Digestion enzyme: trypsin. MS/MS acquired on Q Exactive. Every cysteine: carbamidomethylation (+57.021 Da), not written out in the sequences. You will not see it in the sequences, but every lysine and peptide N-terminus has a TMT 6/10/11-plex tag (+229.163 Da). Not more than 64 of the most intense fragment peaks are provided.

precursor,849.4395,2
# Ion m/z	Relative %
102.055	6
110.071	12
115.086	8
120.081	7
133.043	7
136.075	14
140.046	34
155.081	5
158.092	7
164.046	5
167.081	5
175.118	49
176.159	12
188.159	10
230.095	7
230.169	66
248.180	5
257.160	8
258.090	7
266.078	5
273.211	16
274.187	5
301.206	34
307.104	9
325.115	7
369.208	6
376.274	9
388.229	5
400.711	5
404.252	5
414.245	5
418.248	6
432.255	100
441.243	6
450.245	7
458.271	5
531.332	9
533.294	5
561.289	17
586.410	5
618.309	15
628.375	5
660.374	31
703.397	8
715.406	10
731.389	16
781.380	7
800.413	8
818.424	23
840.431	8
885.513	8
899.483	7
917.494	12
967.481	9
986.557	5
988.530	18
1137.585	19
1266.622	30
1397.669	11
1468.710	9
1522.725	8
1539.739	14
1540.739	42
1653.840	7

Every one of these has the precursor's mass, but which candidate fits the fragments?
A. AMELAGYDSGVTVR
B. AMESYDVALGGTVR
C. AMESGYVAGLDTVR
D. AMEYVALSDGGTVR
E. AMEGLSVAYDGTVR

E: AMEGLSVAYDGTVR. b and y ions with a match: 9 for A, 8 for B, 10 for C, 8 for D and 14 for E.

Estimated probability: 0.99
Fragment matches:
102.055: immonium E
136.075: immonium Y
158.092: y1-NH3
175.118: y1
230.169: cleaved tag
257.160: y2-NH3
273.211: a1
274.187: y2
301.206: b1
404.252: a2
414.245: y4-H2O
533.294: a3
561.289: b3
618.309: b4
703.397: a5
731.389: b5
781.380: y7
800.413: b6-H2O
818.424: b6
840.431: precursor-H2O²⁺
899.483: b7-H2O
917.494: b7
967.481: y9
988.530: b8
1137.585: y11
1266.622: b10
1397.669: y13